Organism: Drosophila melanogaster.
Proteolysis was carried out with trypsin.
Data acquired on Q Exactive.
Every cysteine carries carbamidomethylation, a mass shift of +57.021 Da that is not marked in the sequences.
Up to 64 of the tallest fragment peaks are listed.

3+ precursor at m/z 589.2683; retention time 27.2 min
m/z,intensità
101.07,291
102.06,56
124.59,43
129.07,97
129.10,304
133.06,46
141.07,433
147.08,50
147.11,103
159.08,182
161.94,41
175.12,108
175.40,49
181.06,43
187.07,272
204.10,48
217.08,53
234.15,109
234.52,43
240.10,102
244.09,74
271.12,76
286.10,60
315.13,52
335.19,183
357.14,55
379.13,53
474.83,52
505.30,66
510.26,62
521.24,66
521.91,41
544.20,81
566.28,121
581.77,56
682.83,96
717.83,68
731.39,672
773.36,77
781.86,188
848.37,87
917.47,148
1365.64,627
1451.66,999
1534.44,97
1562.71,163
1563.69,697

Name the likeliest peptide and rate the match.
#1 ADQSSEECKPEAVTSK 0.99

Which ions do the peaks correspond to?
101.07: Q immonium, 102.06: E immonium, 129.10: y1-H2O, 147.11: y1, 159.08: a2, 187.07: b2, 217.08: int(SE), 234.15: y2, 244.09: int(DQ), 315.13: b3, 335.19: y3, 505.30: y5, 682.83: y12²⁺, 717.83: y13-NH3²⁺, 731.39: y7, 781.86: y14-NH3²⁺, 1451.66: y13, 1562.71: y14-NH3

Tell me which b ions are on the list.
b2 and b3.

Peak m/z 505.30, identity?
m/z 505.30 is identified as y5, representing the last 5 residues (AVTSK), charge 1+.